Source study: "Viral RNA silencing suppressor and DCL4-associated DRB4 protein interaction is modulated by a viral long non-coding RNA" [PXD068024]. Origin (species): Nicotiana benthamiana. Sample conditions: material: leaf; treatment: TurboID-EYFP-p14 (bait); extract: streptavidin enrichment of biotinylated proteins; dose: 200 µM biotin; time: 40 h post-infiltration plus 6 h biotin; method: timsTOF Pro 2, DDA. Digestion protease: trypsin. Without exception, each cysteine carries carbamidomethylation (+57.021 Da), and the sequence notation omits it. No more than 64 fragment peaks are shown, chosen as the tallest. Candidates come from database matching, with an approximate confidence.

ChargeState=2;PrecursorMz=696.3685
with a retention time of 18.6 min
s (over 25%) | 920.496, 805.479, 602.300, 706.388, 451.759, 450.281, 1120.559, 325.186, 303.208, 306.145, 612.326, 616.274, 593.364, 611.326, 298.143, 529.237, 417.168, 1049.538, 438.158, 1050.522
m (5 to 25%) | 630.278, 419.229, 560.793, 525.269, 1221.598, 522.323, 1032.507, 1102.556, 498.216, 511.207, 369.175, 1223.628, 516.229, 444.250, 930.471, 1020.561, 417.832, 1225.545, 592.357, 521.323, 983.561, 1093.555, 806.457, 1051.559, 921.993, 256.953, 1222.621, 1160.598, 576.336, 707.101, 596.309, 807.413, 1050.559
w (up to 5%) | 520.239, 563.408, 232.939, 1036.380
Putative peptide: GITAEDVNAAFRK
Confidence in the match: 99%
Mods: none; Molecular formula: C60H98N18O20; Calculated monoisotopic mass: 1390.7205 Da; Precursor mass error: +1.4 ppm; Explained intensity: 48%; Bonds covered: 10 of 12
Identified fragments:
mz,ion
920.496,y8+
805.479,y7+
602.300,y11-H2O++
706.388,y6+
450.281,y3+
1120.559,y10+
325.186,b4-H2O+
303.208,y2+
611.326,y11++
1049.538,y9+
560.793,y10++
525.269,y9++
1221.598,y11+
1032.507,y9-NH3+
1102.556,y10-H2O+
592.357,y5+
521.323,y4+